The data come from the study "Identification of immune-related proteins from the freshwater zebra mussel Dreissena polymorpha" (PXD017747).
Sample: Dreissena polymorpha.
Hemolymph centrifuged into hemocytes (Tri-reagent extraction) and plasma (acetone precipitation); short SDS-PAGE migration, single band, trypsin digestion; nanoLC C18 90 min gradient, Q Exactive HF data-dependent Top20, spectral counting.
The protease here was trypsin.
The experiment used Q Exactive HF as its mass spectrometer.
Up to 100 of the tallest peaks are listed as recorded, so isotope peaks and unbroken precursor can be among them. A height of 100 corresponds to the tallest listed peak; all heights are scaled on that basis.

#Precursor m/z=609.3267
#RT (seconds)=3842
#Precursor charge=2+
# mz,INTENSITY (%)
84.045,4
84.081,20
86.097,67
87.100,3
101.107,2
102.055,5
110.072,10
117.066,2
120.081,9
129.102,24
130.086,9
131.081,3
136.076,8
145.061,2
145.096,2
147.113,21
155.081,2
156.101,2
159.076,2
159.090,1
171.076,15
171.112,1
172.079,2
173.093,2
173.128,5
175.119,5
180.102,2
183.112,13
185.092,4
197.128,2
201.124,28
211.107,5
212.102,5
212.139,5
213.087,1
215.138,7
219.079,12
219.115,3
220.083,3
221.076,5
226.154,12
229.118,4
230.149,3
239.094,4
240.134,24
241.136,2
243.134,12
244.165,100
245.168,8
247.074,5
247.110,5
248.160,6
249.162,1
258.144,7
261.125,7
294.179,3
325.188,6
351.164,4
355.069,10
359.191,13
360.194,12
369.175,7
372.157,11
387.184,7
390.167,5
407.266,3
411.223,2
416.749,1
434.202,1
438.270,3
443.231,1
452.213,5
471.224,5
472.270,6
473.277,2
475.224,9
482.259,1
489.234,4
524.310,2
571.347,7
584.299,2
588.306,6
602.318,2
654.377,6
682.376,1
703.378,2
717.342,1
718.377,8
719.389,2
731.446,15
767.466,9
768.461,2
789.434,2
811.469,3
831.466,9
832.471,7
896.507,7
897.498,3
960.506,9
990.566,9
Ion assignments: 147.113 = y1 +K, 244.165 = y2 +P, 359.191 = y3 +D, 472.270 = y4 +L, 571.347 = y5 +V, 718.377 = y6 +M[Oxidation], 831.466 = y7 +I, 960.506 = y8 +E, 145.061 = b2 +GS, 258.144 = b3 +L, 387.184 = b4 +E, 129.102 = y1-H2O, 130.086 = y1-NH3, 226.154 = y2-H2O, 654.377 = y6-CH4SO, 767.466 = y7-CH4SO, 896.507 = y8-CH4SO, 240.134 = b3-H2O, 369.175 = b4-H2O, 482.259 = b5-H2O, 682.376 = b7-CH4SO, 117.066 = a2, 230.149 = a3, 173.128 = internal SL-CO, 183.112 = internal SL-H2O, 185.092 = internal DP-CO, 201.124 = internal SL, 213.087 = internal DP, 215.138 = internal LE-CO, 219.115 = internal M[Oxidation]V-CO, 229.118 = internal LD, 243.134 = internal LE, 247.110 = internal M[Oxidation]V, 261.125 = internal IM[Oxidation], 360.194 = internal IM[Oxidation]V, 372.157 = internal EIM[Oxidation]-H2O, 390.167 = internal EIM[Oxidation], 473.277 = internal IM[Oxidation]VL, 475.224 = internal M[Oxidation]VLD, 489.234 = internal EIM[Oxidation]V, 84.045 = immonium E-H2O, 84.081 = immonium K-NH3, 86.097 = immonium L/I, 101.107 = immonium K, 102.055 = immonium E, 87.100 = immonium L/I isotope, 241.136 = b3-H2O isotope, 245.168 = y2 isotope, 832.471 = y7 isotope
Candidate peptides:
1. GSLEIM[Oxidation]VLDPK, 99%
Formula: C53H92N12O18S; Calculated monoisotopic mass: 1216.6373 Da; Precursor error: +1.2 ppm; Cleavages seen: 9 of 10; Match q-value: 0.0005; Protein's organism: Dreissena polymorpha; Stretches of unproven order: G1-S2